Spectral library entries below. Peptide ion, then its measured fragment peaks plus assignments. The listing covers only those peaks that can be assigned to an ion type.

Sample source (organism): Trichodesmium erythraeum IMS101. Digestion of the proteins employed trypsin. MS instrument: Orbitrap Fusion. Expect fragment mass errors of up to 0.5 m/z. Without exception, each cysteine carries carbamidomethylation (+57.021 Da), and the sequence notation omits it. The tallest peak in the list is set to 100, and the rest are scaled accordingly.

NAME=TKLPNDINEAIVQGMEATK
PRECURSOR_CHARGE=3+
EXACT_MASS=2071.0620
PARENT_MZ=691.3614
1) (863.33 100%) y8
2) (636.18 91%) y6
3) (747.19 82%) b14++ or y7-NH3
4) (1096.44 66%) b10
5) (764.23 57%) y7
6) (1097.45 48%) b10 isotope
7) (129.00 48%) y1-H2O
8) (864.36 46%) y8 isotope
9) (782.38 32%) b7
10) (147.03 30%) y1
11) (637.18 29%) y6 isotope
12) (230.10 29%) b2 or y2-H2O
13) (554.09 28%) b5
14) (440.12 28%) b4
15) (976.35 28%) y9
16) (448.16 27%) y4
17) (343.14 24%) b3
18) (579.14 24%) y5
19) (319.08 23%) y3
20) (1209.48 22%) b11
21) (325.06 20%) b3-H2O
22) (248.12 19%) y2
23) (548.74 19%) b10++
24) (977.38 19%) y9 isotope
25) (1047.39 19%) y10
26) (896.37 19%) b8
27) (746.26 18%) y7-H2O
28) (412.15 16%) a4
29) (783.31 15%) b7 isotope
30) (539.70 15%) b10-H2O++
31) (513.14 14%) b9++
Conf.: 99%

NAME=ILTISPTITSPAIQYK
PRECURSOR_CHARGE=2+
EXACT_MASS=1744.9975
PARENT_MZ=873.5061
1) (719.28 100%) y6
2) (310.12 77%) y2
3) (1218.55 73%) y11
4) (227.15 54%) b2
5) (328.13 53%) b3
6) (907.36 49%) y8
7) (806.33 48%) y7
8) (199.14 48%) a2
9) (1219.53 41%) y11 isotope
10) (1305.60 36%) y12
11) (1306.49 35%) y12 isotope
12) (720.31 30%) y6 isotope
13) (421.16 28%) y3-NH3
14) (1020.40 25%) y9
15) (438.15 24%) y3
16) (1121.45 23%) y10
17) (908.43 23%) y8 isotope
18) (551.23 20%) y4
19) (423.17 18%) b4-H2O
20) (807.35 17%) y7 isotope
21) (420.16 15%) y3-H2O
22) (760.48 14%) y14++
23) (413.17 14%) a4
24) (500.21 11%) a5
25) (1122.55 11%) y10 isotope
26) (528.26 10%) b5
27) (1021.48 9%) y9 isotope
28) (1200.58 9%) y11-H2O
29) (1519.68 9%) y14
Conf.: 99%

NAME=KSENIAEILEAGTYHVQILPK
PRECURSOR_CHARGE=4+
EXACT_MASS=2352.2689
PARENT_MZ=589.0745
1) (244.12 100%) y2
2) (772.29 100%) b7
3) (885.37 56%) b8
4) (773.28 53%) b7 isotope
5) (572.28 46%) b5
6) (226.14 30%) y2-H2O
7) (999.34 29%) b18++
8) (643.23 26%) b6
9) (669.32 26%) y12-H2O++
10) (614.25 26%) y11++
11) (782.34 24%) y14-H2O++
12) (754.30 24%) b7-H2O
13) (834.43 23%) y7
14) (459.18 22%) b4
15) (357.19 21%) y3
16) (555.18 21%) b5-NH3 or b10-H2O++
17) (578.27 21%) y10++
18) (678.25 20%) y12++
19) (573.26 18%) b5 isotope
20) (868.35 16%) b8-NH3
21) (1155.57 16%) y10
Conf.: 99%